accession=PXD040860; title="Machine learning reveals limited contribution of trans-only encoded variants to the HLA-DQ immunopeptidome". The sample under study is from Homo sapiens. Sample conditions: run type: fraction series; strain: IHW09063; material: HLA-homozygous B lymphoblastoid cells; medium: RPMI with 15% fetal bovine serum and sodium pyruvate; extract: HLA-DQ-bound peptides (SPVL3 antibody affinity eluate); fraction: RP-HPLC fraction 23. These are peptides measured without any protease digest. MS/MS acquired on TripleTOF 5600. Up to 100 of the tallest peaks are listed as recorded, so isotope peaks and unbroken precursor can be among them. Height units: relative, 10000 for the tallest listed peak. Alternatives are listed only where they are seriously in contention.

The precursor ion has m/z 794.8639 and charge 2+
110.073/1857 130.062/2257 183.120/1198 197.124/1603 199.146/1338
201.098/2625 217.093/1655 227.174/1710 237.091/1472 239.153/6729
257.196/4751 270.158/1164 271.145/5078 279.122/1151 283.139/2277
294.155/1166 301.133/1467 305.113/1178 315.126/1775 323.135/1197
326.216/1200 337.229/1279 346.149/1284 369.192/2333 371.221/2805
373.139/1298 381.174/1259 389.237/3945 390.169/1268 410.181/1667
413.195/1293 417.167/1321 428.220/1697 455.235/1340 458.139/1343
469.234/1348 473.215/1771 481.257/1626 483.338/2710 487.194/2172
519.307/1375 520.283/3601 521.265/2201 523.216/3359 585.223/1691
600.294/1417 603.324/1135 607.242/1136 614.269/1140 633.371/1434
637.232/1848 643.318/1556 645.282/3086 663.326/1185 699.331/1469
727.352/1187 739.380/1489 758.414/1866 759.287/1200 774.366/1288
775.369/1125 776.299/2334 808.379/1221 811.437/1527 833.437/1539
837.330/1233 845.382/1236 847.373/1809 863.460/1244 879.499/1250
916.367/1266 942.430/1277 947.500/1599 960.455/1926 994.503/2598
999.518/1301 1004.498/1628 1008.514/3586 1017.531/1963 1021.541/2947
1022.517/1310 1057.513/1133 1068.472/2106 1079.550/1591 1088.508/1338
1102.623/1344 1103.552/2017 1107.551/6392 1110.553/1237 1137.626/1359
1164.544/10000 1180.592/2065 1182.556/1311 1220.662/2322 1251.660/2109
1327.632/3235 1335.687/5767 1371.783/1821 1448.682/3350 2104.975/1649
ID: GGFYGGCNEALMKLE
Probability correct: 99%
Modifications: none; Elemental formula: C69H105N17O22S2; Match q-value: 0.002; Taxon: Homo sapiens; Precursor neutral mass: 1587.713 Da; Order not shown by the fragments: G1-F3, G6-C7, E9-A10, K13-E15
Fragment annotation:
mz,ion
1164.544,y11
1107.551,y10
389.237,y3
520.283,y4
1327.632,y12
371.221,y3-H2O
947.500,y8
833.437,y7
633.371,y5